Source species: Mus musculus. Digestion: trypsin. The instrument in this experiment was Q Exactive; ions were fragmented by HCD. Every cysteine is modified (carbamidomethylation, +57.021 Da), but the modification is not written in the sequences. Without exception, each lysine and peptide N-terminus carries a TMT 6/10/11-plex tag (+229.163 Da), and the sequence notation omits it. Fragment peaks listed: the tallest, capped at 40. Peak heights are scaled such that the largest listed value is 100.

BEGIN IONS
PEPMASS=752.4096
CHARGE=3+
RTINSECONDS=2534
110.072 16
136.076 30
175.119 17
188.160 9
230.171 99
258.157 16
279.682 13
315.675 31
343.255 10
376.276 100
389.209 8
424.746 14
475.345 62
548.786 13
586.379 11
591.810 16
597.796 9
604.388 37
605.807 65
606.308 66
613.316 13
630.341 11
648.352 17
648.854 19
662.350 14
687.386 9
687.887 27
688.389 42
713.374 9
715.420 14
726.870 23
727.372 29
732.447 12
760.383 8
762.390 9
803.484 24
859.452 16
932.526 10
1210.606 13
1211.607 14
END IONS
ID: ERDFVYGNLEAQEVK
Estimated probability: 0.99
Chemical formula: C95[13C]8H161N23[15N]2O31 | Theoretical neutral mass: 2254.1999 Da | Explained intensity: 75% | Organism: Mus musculus | Observed mass: 2254.207 Da
Fragment ions: 376.276: y1 | 475.345: y2 | 604.388: y3 | 732.447: y4 | 803.484: y5 | 932.526: y6 | 630.341: b3 | 315.675: b3^2+ | 389.209: b4^2+ | 548.786: b7^2+ | 1210.606: b8 | 605.807: b8^2+ | 662.350: b9^2+ | 726.870: b10^2+ | 762.390: b11^2+ | 586.379: y3-H2O | 715.420: y4-NH3 | 613.316: b3-NH3 | 760.383: b4-NH3 | 859.452: b5-NH3 | 136.076: imm Y | 230.171: cleaved tag | 606.308: b8^2+ 13C | 727.372: b10^2+ 13C | 1211.607: b8 13C